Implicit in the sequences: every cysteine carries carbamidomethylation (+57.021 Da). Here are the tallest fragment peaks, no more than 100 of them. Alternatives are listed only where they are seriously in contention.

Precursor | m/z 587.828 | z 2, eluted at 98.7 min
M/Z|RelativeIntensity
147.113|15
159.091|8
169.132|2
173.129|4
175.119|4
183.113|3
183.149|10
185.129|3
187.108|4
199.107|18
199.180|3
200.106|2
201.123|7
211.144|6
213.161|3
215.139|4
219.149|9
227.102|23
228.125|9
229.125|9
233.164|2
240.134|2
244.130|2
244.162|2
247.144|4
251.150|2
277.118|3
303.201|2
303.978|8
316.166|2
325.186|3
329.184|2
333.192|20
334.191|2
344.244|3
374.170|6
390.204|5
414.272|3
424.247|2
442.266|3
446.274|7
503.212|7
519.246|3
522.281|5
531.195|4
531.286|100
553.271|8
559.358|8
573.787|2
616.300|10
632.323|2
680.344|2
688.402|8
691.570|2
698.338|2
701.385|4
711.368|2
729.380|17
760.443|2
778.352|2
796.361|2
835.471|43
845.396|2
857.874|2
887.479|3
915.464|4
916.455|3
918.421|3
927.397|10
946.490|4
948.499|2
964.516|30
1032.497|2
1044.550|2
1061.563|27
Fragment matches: 147.11 [y_1] | 333.19 [y_2] | 446.27 [y_3] | 559.36 [y_4] | 688.40 [y_5] | 835.47 [y_6] | 964.52 [y_7] | 1061.56 [y_8] | 531.29 [y_8^2] | 211.14 [b_2] | 616.30 [b_5] | 729.38 [b_6] | 316.17 [y_2-NH3] | 522.28 [y_8-H2O^2] | 711.37 [b_6-H2O] | 183.15 [a_2] | 701.39 [a_6] | 199.11 [internal PE-CO] | 227.10 [internal PE] | 277.12 [internal EF] | 374.17 [internal PEF] | 390.20 [internal FEL] | 503.21 [internal PEFE] | 519.25 [internal EFEL] | 159.09 [imm(W)]
Possible sequences:
1) IPEFELLWK (confidence 99%)
Modified residues: none; Molecular formula: C59H87N11O14; Calculated mass: 1173.6434 Da; Bonds covered: 8 of 8; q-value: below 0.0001

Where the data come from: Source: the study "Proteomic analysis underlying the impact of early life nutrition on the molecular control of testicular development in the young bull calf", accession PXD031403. This sample is of Bos taurus origin. Recorded for this sample: material: testes parenchyma. The proteins had been digested by trypsin. Acquired on Q Exactive with HCD.